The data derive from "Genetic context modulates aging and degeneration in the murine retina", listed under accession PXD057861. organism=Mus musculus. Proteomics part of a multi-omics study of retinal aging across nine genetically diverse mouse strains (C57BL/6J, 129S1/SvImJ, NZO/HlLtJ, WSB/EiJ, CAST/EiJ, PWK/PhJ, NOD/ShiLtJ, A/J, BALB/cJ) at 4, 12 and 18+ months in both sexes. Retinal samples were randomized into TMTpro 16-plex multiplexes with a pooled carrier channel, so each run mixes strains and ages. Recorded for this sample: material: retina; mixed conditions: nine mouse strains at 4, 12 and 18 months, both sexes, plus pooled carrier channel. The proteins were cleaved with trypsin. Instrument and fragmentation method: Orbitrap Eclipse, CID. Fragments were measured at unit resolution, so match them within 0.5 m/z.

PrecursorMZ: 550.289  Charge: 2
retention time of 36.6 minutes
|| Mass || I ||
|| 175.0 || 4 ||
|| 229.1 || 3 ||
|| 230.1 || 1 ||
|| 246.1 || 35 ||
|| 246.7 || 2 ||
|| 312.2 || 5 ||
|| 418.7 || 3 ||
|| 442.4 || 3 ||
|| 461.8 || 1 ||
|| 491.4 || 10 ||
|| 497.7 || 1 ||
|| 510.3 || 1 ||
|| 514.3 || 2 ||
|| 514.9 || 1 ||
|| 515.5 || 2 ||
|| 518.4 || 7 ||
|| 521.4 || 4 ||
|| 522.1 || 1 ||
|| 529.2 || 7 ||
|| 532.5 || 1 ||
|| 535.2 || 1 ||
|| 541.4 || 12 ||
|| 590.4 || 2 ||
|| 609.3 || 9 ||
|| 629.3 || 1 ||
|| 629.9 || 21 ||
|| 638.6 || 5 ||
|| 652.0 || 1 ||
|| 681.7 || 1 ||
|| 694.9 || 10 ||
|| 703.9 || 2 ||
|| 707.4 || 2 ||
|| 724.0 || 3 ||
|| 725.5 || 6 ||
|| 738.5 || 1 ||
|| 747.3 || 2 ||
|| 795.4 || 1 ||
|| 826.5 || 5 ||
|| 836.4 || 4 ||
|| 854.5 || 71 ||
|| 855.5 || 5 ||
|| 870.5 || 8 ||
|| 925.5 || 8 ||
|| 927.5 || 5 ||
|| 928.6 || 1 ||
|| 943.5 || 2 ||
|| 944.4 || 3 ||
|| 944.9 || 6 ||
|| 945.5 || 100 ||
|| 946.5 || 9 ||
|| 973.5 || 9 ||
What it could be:
1) [TMTpro]-GEFSEAR: almost certain, 99%
Calculated mass: 1098.5630 Da; Share of listed intensity explained: 43%; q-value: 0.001; Observed mass: 1098.563 Da; Termini: one end was not made by the enzyme
Assigned peaks:
b5	854.5
y2	246.1
precursor-18(2+)	541.4
b2	491.4
y5	609.3
b6	925.5
b4	725.5
b3	638.6
a5	826.5
b5+i	855.5
b5-18	836.4
y1	175.0
y2-17	229.1